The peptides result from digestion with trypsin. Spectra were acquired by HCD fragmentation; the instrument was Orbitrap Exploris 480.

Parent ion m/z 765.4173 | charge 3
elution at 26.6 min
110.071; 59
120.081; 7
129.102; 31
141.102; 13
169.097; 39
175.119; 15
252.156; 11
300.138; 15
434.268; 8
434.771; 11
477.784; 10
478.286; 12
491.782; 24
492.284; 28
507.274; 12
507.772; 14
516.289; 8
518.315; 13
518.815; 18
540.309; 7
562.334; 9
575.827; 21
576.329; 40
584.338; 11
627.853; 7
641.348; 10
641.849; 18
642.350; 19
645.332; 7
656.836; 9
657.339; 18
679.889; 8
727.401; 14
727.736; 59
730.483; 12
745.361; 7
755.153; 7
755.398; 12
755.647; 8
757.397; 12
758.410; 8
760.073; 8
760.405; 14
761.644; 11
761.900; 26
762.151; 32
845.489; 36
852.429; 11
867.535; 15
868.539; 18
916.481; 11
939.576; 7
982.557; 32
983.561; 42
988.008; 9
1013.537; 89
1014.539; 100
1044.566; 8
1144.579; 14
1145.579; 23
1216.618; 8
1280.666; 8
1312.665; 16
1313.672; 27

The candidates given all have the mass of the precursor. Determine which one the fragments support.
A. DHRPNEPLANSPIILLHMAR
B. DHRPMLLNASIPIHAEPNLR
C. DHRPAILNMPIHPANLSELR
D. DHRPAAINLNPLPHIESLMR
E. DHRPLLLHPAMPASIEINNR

E, that is, DHRPLLLHPAMPASIEINNR. The b and y ion matches total 1 for A, 1 for B, 2 for C, 1 for D and 15 for E.

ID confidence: fairly high, 90%
Assigned peaks:
175.119	y1
516.289	y4
645.332	y5
758.410	y6
916.481	y8
1013.537	y9
507.274	y9++
1144.579	y10
1312.665	y12
656.836	y12++
982.557	b8
491.782	b8++
540.309	b9++
575.827	b10++
641.348	b11++
300.138	internal-PAM
110.071	H immonium
492.284	b8++ isotope
507.772	y9++ isotope
1014.539	y9 isotope